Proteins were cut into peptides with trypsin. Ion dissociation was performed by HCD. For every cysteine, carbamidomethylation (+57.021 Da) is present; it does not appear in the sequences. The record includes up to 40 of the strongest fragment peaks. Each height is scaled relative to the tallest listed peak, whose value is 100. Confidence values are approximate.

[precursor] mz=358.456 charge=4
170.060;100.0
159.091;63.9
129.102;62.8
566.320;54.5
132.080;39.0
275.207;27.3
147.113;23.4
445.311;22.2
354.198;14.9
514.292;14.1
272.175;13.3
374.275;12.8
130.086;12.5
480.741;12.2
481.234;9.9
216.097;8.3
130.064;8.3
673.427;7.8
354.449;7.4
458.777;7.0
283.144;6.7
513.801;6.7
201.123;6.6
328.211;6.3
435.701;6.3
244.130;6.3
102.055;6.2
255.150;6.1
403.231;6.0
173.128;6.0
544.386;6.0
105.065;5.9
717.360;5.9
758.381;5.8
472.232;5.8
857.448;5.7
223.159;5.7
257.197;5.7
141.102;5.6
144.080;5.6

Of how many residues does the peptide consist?
Residue count: 12.

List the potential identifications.
1) WISQDKEVAVKK 99%

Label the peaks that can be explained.
imm W at 159.091; y1-H2O at 129.102; y10 2+ at 566.320; y2 at 275.207; y1 at 147.113; y4 at 445.311; parent-NH3 4+ at 354.198; y9-NH3 2+ at 514.292; a2 at 272.175; y3 at 374.275; y1-NH3 at 130.086; internal SQ at 216.097; y6 at 673.427; parent-NH3 4+ isotope at 354.449; y8 2+ at 458.777; y9-H2O 2+ at 513.801; internal IS at 201.123; y6-H2O 2+ at 328.211; b7-NH3 2+ at 435.701; internal DK at 244.130; imm E at 102.055; internal IS-CO at 173.128; y5 at 544.386; b6 at 758.381; y4 2+ at 223.159; y2-H2O at 257.197

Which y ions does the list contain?
y1, y2, y3, y4, y5, y6, y8 and y10.